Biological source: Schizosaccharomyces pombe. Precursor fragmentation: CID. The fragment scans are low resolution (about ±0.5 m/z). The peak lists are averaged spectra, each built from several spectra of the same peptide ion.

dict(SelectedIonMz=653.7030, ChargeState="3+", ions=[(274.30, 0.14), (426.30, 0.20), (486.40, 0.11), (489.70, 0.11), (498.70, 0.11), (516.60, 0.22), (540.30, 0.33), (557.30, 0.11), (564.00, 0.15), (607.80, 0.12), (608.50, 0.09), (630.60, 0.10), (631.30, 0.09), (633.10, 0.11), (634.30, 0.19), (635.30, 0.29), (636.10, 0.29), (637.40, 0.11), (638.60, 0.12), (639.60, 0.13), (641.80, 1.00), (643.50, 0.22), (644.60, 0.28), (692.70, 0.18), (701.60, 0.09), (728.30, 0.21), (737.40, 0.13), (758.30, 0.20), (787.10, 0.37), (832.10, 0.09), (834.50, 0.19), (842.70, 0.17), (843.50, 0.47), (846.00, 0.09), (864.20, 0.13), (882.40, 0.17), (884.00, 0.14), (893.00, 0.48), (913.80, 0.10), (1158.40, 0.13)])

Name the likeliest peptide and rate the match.
ASGLKPIETVMSTSAVLVR, probability 99%

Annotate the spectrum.
274.30 (y2) | 486.40 (y4) | 498.70 (b10 2+) | 540.30 (y5-NH3) | 557.30 (y5) | 607.80 (b12 2+) | 644.60 (y6) | 728.30 (b15-H2O 2+ or y7-NH3) | 737.40 (b15 2+) | 787.10 (b16 2+) | 834.50 (b17-H2O 2+) | 843.50 (b17 2+) | 884.00 (b18-H2O 2+) | 893.00 (b18 2+)

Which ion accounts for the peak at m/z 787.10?
The peak at m/z 787.10 is assigned to b16 2+, which represents the first 16 residues (ASGLKPIETVMSTSAV), charge 2+.

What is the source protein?
ATP phosphoribosyltransferase (his1, P40373), residues 192 to 210.

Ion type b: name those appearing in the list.
b10, b12, b15, b16, b17 and b18.

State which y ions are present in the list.
y2, y4, y5 and y6.